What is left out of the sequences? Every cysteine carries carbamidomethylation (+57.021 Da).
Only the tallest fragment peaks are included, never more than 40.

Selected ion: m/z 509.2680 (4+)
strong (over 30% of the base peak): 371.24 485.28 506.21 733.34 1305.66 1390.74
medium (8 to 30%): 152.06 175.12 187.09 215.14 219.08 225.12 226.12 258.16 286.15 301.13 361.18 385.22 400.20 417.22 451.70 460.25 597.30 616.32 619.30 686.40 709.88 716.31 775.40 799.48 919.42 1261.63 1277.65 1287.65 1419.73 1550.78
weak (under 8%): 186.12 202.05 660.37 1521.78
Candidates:
1. IRDPDAPRPEGTIMNPVR (confidence 90%)
Formula: C86H144N28O27S; Precursor mass error: -2.3 ppm; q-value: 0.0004; Taxon: Caenorhabditis elegans; Neutral mass: 2033.043 Da; Order not shown by the fragments: I1-D3, P4-D5, A6-T12, P16-V17
Fragment matches: 175.12 y1, 371.24 y3, 186.12 y3(2+), 485.28 y4, 616.32 y5, 385.22 b3, 597.30 b5, 1305.66 b12, 709.88 b13(2+), 775.40 b14(2+), 1287.65 b12-H2O, 1277.65 a12

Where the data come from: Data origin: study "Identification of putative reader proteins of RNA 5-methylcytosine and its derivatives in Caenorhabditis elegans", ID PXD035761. Species sampled: Caenorhabditis elegans. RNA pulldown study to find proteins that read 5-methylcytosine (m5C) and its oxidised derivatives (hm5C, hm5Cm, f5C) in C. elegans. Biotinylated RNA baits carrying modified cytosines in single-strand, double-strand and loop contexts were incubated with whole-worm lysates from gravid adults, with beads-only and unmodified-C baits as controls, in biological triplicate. Conditions of this sample: material: whole worm lysate, RNA bait pulldown; time: gravid adult; medium: NGM plates with E. coli HB101. Proteins were cut into peptides with trypsin. Recorded on Q Exactive. Peaks come from MaxQuant's processed lists, in which most multiply charged fragments are given as 1+.